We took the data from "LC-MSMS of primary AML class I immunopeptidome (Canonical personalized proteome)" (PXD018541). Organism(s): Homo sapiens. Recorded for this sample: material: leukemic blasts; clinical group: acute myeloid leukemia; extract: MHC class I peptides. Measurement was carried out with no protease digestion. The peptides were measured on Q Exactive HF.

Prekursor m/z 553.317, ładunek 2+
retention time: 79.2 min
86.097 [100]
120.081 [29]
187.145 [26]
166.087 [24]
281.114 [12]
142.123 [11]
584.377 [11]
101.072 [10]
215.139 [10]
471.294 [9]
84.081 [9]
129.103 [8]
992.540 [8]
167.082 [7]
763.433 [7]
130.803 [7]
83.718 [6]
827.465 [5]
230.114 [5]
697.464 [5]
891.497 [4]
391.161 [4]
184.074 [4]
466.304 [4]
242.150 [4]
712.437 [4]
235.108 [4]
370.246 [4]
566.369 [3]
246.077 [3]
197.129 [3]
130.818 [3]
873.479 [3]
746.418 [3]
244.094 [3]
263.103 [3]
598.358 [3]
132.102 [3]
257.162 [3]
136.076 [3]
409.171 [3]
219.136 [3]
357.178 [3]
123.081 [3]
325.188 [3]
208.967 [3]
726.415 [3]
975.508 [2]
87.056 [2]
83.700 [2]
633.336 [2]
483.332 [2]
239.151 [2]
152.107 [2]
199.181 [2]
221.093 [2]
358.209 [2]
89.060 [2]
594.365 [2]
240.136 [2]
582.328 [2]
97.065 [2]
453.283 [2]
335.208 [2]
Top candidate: ITQKLLQDF (0.99)
PTMs: none; Chemical formula: C51H84N12O15; Calculated mass: 1104.6179 Da; Explained intensity: 74%; Bond coverage: 8 of 8; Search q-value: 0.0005; Protein match: DNA-dependent protein kinase catalytic subunit (PRKDC, P78527); Residues: 2832-2840; Protein's organism: Homo sapiens; Neutral mass: 1104.619 Da; Order taken from the database: none
Fragment ions:
ion	m/z
Imm-K-17	84.081
Imm-L/I	86.097
Imm-Q	101.072
Imm-F	120.081
y1	166.087
a2	187.145
b2-18	197.129
b2	215.139
internal TQ	230.114
internal LQ	242.150
internal QD	244.094
internal QK	257.162
y2-18	263.103
y2	281.114
b3-18	325.188
internal LQD	357.178
internal TQK	358.209
internal QKL	370.246
y3-18	391.161
y3	409.171
b4-18	453.283
b4	471.294
internal QKLL	483.332
b5-18	566.369
b5	584.377
b6	697.464
y6-17	746.418
y6	763.433
y7-18	873.479
y7	891.497
y8-17	975.508
y8	992.540